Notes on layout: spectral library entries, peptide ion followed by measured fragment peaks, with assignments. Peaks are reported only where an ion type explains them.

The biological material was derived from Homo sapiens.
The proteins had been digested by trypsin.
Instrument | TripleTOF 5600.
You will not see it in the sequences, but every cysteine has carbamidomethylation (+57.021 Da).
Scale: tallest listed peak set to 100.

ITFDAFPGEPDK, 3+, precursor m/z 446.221
86.097 9 L/I immonium
120.081 53 F immonium
215.139 7 b2
262.137 8 y2
263.105 8 int(FD)
284.124 8 int(PGE)
321.660 39 y6 2+
359.195 41 y3
364.151 15 int(TFD)
470.223 8 y4-H2O
530.259 9 b5-H2O
545.265 22 y5
548.282 17 b5
642.314 100 y6
677.328 6 b6-H2O
789.379 7 y7
Assignment confidence: near certain, 99%

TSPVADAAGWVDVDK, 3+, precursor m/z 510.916
130.087 21 y1-NH3
159.093 27 W immonium
189.085 24 b2
262.136 43 y2
458.217 23 y4-H2O
476.243 50 y4
571.277 21 b6
575.307 100 y5
624.295 30 b7-H2O
642.312 21 b7
761.368 29 y6
818.390 27 y7
Assignment confidence: near certain, 99%

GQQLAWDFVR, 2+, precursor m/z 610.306
120.082 15 F immonium
169.062 19 b2-NH3
297.125 24 b3-NH3
314.147 34 b3
373.154 14 int(AWD)
508.773 15 y8-H2O 2+
509.257 13 y8-NH3 2+
536.285 33 y4
722.370 51 y5
793.410 100 y6
906.482 57 y7
1017.505 18 y8-NH3
1034.531 52 y8
Assignment confidence: near certain, 99%